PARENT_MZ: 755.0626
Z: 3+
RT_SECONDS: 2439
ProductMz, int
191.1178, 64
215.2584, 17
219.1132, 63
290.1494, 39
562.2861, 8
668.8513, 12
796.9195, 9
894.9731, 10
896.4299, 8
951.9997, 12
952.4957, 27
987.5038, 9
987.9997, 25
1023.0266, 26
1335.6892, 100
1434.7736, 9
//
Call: AFAAGGPVSAVPDKVTTQEYVR
Estimated confidence: probable
Mods: none; Elemental formula: C101H159N27O32; Monoisotopic mass: 2262.1644 Da; Error: +0.7 ppm; Explained intensity: 86%; Bond coverage: 8 of 21; Residues the ladder does not order: A1-F2, P7-V8, S9-A10, P12-V15, T16-R22
Assignments:
y11	1335.6892
a2	191.1178
b2	219.1132
b3	290.1494
y18++ iso1	952.4957
y20++	1023.0266
y18++	951.9997
y16++	894.9731
y12	1434.7736
y19++	987.5038
y14++	796.9195
y7	896.4299

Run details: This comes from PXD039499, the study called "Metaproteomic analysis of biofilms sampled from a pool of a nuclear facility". Conditions of this sample: organism: biofilm bacterial community (Sphingomonas, Caulobacter, Acidovorax); material: biofilm scraped from pool wall; setting: storage pool for radioactive materials in a nuclear facility. Proteolysis was carried out with trypsin. The peptides were measured on Q Exactive HF.